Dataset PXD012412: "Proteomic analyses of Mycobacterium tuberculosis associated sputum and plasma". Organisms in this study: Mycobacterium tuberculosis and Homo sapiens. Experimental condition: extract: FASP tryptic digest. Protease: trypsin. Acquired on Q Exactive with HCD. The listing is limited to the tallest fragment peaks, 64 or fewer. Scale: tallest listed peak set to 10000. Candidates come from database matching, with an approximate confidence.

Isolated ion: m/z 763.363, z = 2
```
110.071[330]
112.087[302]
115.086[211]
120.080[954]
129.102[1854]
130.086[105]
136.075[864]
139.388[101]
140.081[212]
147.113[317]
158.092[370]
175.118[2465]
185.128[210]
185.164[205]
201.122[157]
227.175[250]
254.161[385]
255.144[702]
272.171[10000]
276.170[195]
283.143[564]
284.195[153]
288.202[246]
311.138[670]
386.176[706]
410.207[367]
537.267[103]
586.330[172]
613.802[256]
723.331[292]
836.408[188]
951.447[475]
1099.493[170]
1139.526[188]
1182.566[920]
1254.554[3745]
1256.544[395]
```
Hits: none found